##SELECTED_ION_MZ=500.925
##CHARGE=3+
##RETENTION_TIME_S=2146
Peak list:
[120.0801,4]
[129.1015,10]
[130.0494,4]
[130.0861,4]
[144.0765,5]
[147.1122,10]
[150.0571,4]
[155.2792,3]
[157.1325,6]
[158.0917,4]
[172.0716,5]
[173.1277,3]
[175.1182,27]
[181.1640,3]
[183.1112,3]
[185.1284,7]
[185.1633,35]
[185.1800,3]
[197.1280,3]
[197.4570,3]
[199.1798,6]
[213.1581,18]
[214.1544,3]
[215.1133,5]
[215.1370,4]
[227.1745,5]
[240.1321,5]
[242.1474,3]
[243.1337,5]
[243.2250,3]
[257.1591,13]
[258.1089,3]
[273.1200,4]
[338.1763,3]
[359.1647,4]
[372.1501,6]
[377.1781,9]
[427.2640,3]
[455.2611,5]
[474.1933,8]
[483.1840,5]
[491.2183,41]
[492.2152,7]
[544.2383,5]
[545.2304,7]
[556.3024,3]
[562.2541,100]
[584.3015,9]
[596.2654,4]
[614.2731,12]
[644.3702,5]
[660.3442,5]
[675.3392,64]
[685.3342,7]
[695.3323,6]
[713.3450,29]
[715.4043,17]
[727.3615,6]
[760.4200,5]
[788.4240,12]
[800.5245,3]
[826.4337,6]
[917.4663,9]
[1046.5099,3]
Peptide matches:
1) LVGGGAEEIIANSDR (prob. 99%)
Modified residues: none
Intensity explained: 73%
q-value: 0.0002
Protein match: Disorganized muscle protein 1 (dim-1, Q18066)
Location: 458-472
Taxon: Caenorhabditis elegans
Peaks accounted for:
562.25: y5
675.34: y6
491.22: y4
185.16: a2
713.35: b8
175.12: y1
213.16: b2
788.42: y7
377.18: y3
584.30: b7
917.47: y8
474.19: y4-NH3
545.23: y5-NH3
685.33: y14-H2O++
185.13: int. IA
826.43: b9
695.33: b8-H2O
157.13: int. IA-CO
199.18: int. II-CO
243.13: int. EI
172.07: int. GGG
227.17: int. II
455.26: b6
544.24: y5-H2O
158.09: y1-NH3
359.16: y3-H2O
273.12: y2-NH3
215.14: int. EI-CO
427.26: a6
258.11: int. GAE
338.18: y6++
1046.51: y9

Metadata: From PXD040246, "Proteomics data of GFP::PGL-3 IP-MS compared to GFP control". The sample was prepared from Caenorhabditis elegans. Experimental condition: material: embryos; treatment: heat stress (26 °C); extract: GFP-Trap immunoprecipitation. Peptides were generated by digestion with trypsin. How were the spectra acquired? On Orbitrap Exploris 480, using HCD.